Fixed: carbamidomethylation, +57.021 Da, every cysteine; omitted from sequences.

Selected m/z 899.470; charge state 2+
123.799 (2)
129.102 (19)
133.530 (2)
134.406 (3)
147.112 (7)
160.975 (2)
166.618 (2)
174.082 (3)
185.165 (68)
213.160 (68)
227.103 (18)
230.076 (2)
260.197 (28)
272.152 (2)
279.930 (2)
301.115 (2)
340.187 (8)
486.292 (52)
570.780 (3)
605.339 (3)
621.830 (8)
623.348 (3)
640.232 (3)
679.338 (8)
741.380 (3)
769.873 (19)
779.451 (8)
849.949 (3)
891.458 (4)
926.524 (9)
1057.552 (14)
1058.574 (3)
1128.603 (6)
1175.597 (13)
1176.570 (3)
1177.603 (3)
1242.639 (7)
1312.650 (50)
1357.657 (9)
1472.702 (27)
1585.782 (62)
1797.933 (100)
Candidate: VIIDDNAMFRHPELK
Confidence: almost certain
Competing matches: none
Intensity explained: 94%
Bonds covered: 13 of 14
From protein: Succinyl-CoA ligase (ADP-forming) beta subunit (sucC, A0A060HDX2)
Neutral mass: 1796.925 Da
Residues whose order the peaks leave open: P12-E13
Peak labels: {"1797.93": "p", "185.17": "a2", "213.16": "b2", "1585.78": "y13", "486.29": "y4", "1312.65": "b11", "260.20": "y2", "1472.70": "y12", "129.10": "y1-H2O", "769.87": "b13++", "227.10": "int. PE", "1057.55": "y8", "1175.60": "b10", "1357.66": "y11", "926.52": "y7", "621.83": "y10++", "340.19": "int. PEL", "779.45": "y6", "679.34": "y11++", "147.11": "y1", "1242.64": "y10", "1128.60": "y9", "741.38": "b7", "849.95": "y14++", "623.35": "y5", "605.34": "y5-H2O", "301.12": "int. DNA", "230.08": "int. DN"}

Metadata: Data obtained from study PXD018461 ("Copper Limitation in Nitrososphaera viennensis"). The sample analysed here came from Nitrososphaera viennensis EN76. Conditions of this sample: strain: EN76; material: cells; treatment: copper limitation (TETA chelator); time: 13 days; extract: TRIzol protein extract. Digestion: trypsin. Instrument = Q Exactive Plus. Fragment peaks have been charge-reduced to 1+ wherever their charge could be determined.